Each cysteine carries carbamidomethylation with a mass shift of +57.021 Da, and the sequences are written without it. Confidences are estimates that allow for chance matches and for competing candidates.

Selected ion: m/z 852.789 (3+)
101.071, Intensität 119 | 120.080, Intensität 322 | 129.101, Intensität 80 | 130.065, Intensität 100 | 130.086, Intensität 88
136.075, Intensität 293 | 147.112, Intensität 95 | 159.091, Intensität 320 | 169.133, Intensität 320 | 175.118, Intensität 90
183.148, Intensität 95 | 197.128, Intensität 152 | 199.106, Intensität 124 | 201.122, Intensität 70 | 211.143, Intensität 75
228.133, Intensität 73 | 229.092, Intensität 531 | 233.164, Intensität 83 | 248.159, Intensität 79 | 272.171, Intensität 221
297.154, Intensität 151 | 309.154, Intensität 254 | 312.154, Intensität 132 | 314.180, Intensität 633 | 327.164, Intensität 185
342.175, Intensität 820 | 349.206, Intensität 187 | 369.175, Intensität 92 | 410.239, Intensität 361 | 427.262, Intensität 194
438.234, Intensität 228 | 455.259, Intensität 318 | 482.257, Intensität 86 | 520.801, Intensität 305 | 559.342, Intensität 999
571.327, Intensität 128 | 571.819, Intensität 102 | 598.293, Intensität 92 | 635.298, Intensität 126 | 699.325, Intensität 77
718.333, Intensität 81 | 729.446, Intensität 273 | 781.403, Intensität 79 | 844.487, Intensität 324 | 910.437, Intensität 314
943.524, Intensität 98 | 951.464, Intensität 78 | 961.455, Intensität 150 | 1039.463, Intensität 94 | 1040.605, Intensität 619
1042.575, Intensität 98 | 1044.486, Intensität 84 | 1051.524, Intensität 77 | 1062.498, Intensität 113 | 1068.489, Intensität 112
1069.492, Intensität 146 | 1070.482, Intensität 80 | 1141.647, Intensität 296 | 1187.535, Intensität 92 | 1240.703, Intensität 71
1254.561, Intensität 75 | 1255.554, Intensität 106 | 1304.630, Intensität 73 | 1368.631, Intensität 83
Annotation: immonium Q (101.071), y(1)-H2O (129.101), y(1)-NH3 (130.086), immonium Y (136.075), y(1) (147.112), internal PV-CO (169.133), internal IP-CO (183.148), internal PV (197.128), internal PT (199.106), internal VT (201.122), internal IP (211.143), internal NI (228.133), b(3) (229.092), y(2) (248.159), internal PTQ-H2O (309.154), internal PVD (312.154), a(4) (314.180), internal PTQ (327.164), b(4) (342.175), y(3) (349.206), internal PVDG (369.175), a(5) (427.262), b(5)-NH3 (438.234), b(5) (455.259), internal PVDGI (482.257), y(10) 2+ (520.801), y(5) (559.342), y(11) 2+ (571.327), internal PTSSYV (635.298), y(7) (729.446), y(11) (1141.647), y(12) (1240.703)
Putative peptide: GGNIIPTQPTSSYVTPVDGIPITTK (99%)
Formula: C114H186N28O38
Calculated mass: 2555.3483 Da
Backbone bonds with an ion: 11 of 24
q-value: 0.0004
Protein: Maltase (gaa, Q55D50)
Location: 717-741
Observed mass: 2555.345 Da
Stretches of unproven order: G1-N3, P6-Y13, P16-D18, G19-I20, P21-I22

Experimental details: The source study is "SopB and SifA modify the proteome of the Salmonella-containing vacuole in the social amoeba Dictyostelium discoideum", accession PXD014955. Species in the dataset: Dictyostelium discoideum and Salmonella enterica subsp. enterica serovar Typhimurium str. 14028S. Sample details: fraction: gel slice 3. The protein sample was treated with trypsin for digestion. Fragmentation: HCD; instrument: Q Exactive.